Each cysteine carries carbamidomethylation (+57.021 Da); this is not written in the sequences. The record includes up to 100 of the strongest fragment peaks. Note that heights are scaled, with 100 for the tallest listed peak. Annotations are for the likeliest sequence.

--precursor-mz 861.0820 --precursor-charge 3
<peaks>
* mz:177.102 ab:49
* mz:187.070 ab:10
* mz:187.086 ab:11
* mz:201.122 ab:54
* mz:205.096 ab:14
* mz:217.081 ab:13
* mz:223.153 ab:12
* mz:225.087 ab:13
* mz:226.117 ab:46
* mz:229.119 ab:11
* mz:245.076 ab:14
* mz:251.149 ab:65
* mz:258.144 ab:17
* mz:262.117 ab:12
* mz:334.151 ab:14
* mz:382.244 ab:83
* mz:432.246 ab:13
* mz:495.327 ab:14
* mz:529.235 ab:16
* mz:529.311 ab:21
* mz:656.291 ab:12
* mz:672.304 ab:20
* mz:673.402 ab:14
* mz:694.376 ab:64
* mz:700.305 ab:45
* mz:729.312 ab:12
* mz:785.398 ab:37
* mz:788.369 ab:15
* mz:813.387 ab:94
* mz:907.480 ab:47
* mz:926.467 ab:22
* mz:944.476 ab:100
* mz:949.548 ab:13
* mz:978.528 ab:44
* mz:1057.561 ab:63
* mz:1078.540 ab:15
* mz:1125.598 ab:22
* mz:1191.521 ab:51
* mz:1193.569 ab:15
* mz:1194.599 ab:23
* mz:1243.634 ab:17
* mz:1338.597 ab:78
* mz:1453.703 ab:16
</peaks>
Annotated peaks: 177.102 (a2) | 187.086 (b2-H2O) | 205.096 (b2) | 258.144 (internal GSL) | 262.117 (b3) | 382.244 (y3) | 495.327 (y4) | 529.235 (internal DYLH) | 926.467 (y8-H2O) | 944.476 (y8) | 1057.561 (y9) | 1191.521 (b12) | 1243.634 (y10) | 1338.597 (b13)
Peptide call: GFGSLNDKGEGEFWLGNDYLHLL 90%
PTMs: none; Formula: C119H169N29O36; Calculated monoisotopic mass: 2580.2285 Da; Precursor mass error: -1.7 ppm; Matched intensity: 41%; Bonds covered: 8 of 22; Precursor neutral mass: 2580.224 Da; Peptide ends: one end was not made by the enzyme

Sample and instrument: The sample was digested using trypsin. Spectra from Q Exactive Plus.